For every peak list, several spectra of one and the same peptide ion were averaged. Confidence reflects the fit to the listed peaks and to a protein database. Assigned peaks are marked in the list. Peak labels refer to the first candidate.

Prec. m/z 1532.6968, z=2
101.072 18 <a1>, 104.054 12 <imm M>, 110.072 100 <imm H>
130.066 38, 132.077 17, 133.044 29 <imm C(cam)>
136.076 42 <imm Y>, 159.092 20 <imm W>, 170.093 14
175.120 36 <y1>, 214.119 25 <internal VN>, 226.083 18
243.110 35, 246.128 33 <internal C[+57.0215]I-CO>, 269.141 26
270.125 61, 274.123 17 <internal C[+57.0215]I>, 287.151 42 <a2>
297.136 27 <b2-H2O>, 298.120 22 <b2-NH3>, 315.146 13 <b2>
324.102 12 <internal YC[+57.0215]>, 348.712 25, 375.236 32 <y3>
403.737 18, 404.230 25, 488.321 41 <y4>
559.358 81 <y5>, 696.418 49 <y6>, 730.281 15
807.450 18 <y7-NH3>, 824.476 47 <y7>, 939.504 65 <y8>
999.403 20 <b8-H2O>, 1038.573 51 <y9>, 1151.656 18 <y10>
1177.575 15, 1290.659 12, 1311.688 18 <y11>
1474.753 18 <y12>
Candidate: QWVNMQDDYHC[+57.0215]IYC[+57.0215]IVDQHAITVR
Assignment confidence: confident
Modified residues: carbamidomethylation on C11 and carbamidomethylation on C14; Calculated mass: 3063.3790 Da; Matched intensity: 74%; Residues the ladder does not order: Q1-W2, V3-I12, T22-V23

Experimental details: Source organism: Escherichia coli. These are HCD spectra.